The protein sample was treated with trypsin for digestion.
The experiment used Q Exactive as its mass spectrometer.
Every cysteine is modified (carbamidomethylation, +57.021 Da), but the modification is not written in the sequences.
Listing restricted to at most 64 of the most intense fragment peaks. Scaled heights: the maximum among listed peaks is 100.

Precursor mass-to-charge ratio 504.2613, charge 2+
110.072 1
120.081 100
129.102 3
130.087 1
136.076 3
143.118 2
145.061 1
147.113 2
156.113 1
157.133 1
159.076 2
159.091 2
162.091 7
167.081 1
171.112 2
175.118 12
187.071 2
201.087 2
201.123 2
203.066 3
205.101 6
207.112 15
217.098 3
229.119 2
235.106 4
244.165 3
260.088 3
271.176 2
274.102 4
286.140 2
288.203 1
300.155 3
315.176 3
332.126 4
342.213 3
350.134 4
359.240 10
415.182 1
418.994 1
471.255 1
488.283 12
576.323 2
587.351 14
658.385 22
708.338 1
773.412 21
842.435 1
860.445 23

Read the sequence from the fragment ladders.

The precursor, m/z 504.2613 with charge state 2+, has neutral mass 1006.508 Da.

y ladder, read from the C-terminal end, beginning with water plus a proton (19.018):
y1 175.118: +156.100 = R
y2 288.203: +113.085 = L/I
y3 359.240: +71.037 = A
y4 488.283: +129.043 = E
y5 587.351: +99.068 = V
y6 658.385: +71.034 = A
y7 773.412: +115.027 = D
y8 860.445: +87.033 = S
MH+ minus the last y ion: 147.07 = F

b series (read from the N-terminus; start 1.007, a proton):
b2 235.106: +234.099 = a mass that would fit A + Y, or F + S, or H + P
b3 350.134: +115.028 = D

Sequence matched: FSDAVEAIR (theoretical mass 1006.508 Da). The steps do not tell L from I, so the letters chosen there are not shown by the ladders.

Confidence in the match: 0.99
Interpreted peaks:
120.081	immonium F
143.118	int(AV-CO)
159.076	int(DA-CO)
171.112	int(AV)
175.118	y1
187.071	int(DA)
201.087	int(EA)
201.123	int(VE-CO)
203.066	int(SD)
207.112	a2
217.098	b2-H2O
229.119	int(VE)
235.106	b2
271.176	y2-NH3
274.102	int(SDA)
286.140	int(DAV)
288.203	y2
300.155	int(AVE)
332.126	b3-H2O
342.213	y3-NH3
350.134	b3
359.240	y3
415.182	int(DAVE)
471.255	y4-NH3
488.283	y4
587.351	y5
658.385	y6
773.412	y7
842.435	y8-H2O
860.445	y8